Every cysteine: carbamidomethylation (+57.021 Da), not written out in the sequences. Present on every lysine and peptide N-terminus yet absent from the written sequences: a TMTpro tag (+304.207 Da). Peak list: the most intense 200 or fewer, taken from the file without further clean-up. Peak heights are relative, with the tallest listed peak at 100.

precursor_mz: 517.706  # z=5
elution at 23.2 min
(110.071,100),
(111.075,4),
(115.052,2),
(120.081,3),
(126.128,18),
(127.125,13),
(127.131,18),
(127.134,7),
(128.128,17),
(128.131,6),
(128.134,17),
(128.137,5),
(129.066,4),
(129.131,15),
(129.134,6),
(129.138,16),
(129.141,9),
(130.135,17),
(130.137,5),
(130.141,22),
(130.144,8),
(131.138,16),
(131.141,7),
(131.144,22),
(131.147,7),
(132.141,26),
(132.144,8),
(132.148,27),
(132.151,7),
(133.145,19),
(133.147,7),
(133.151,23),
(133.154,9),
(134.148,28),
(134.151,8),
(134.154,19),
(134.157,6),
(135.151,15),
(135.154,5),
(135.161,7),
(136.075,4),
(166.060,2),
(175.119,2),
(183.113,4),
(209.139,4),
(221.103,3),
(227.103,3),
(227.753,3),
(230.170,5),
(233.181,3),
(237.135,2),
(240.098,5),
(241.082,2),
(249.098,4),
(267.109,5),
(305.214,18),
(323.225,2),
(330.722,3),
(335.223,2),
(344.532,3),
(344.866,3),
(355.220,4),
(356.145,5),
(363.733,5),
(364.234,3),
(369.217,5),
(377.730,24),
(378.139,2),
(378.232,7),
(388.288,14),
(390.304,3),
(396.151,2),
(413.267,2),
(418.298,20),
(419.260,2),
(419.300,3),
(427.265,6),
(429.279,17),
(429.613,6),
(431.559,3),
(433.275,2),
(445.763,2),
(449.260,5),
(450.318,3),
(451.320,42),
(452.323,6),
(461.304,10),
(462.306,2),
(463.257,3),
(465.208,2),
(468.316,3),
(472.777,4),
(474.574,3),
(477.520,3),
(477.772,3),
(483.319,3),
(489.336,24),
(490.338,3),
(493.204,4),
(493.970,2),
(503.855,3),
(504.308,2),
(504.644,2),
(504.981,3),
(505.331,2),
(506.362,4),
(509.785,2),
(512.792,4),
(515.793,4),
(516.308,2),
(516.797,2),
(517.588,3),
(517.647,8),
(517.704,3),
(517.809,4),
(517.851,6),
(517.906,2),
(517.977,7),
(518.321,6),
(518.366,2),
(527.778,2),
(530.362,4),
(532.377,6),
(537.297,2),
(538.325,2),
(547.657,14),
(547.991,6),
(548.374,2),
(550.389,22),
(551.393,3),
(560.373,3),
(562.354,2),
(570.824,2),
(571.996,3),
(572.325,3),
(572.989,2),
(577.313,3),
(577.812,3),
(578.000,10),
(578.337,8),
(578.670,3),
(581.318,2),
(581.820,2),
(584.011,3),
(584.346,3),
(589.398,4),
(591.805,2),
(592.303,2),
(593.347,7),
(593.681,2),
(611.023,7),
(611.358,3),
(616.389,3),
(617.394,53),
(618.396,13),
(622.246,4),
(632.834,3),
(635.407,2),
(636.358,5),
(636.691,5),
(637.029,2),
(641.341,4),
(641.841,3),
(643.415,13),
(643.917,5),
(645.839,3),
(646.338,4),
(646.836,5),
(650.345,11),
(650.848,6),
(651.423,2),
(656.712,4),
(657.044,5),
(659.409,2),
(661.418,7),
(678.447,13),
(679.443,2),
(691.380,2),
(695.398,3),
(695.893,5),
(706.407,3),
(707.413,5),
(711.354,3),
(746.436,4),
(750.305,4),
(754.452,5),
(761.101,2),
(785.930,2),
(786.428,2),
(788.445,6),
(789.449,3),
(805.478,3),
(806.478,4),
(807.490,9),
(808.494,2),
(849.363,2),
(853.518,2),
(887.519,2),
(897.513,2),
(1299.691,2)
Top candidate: LAQHVKPEEHEQVK
Posterior probability: 0.99
Competing matches: -
Calculated monoisotopic mass: 2583.4955 Da
Protein's organism: Homo sapiens
Fragment annotation: imm. H (110.071); imm. H+i (111.075); tag reporter (126.128); tag reporter (127.125); tag reporter (127.131); tag reporter (127.134); tag reporter (128.128); tag reporter (128.131); tag reporter (128.134); tag reporter (128.137); tag reporter (129.131); tag reporter (129.134); tag reporter (129.138); tag reporter (129.141); tag reporter (130.135); tag reporter (130.137); tag reporter (130.141); tag reporter (130.144); tag reporter (131.138); tag reporter (131.141); tag reporter (131.144); tag reporter (131.147); tag reporter (132.141); tag reporter (132.144); tag reporter (132.148); tag reporter (132.151); tag reporter (133.145); tag reporter (133.147); tag reporter (133.151); tag reporter (133.154); tag reporter (134.148); tag reporter (134.151); tag reporter (134.154); tag reporter (134.157); tag reporter (135.151); tag reporter (135.154); tag reporter (135.161); internal HV-CO (209.139); internal PE (227.103); internal HV (237.135); internal EH-H2O (249.098); internal EH (267.109); cleaved tag (305.214); internal PEE (356.145); b4-NH3²⁺ (369.217); b4²⁺ (377.730); internal EEH-H2O (378.139); b4²⁺+i (378.232); a1 (390.304); internal EEH (396.151); b1 (418.298); b1+i (419.300); b5²⁺ (427.265); b6³⁺ (429.279); b6³⁺+i (429.613); y1 (451.320); y1+i (452.323); y5²⁺ (472.777); b2 (489.336); b2+i (490.338); internal PEEH (493.204); precursor⁵⁺ (517.704); precursor⁵⁺+i (517.906); internal KP (530.362); y2-H2O (532.377); y6²⁺ (537.297); b9³⁺ (547.657); b9³⁺+i (547.991); y2 (550.389); y2+i (551.393); y9³⁺ (578.000); y9³⁺+i (578.337); y9³⁺+2i (578.670); a3 (589.398); b10³⁺ (593.347); b10³⁺+i (593.681); y10³⁺ (611.023); y10³⁺+i (611.358); b3 (617.394); b3+i (618.396); internal PEEHE (622.246); b11³⁺ (636.358); b11³⁺+i (636.691); b11³⁺+2i (637.029); y8-H2O²⁺ (641.341); y8-H2O²⁺+i (641.841); b6²⁺ (643.415); b6²⁺+i (643.917); y8²⁺ (650.345); y8²⁺+i (650.848); y11³⁺ (656.712); y11³⁺+i (657.044); internal KPE (659.409); y3-NH3 (661.418); y3 (678.447); internal PEEHEQ (750.305); b4 (754.452); internal KPEE (788.445); internal KPEE+i (789.449); y4 (807.490); y4+i (808.494); b5 (853.518); y8 (1299.691)

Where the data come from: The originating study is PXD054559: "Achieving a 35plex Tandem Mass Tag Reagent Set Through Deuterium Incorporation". The biological source of the sample is Homo sapiens. Conditions of this sample: material: cells. The proteins were cleaved with trypsin. Fragmentation used: HCD.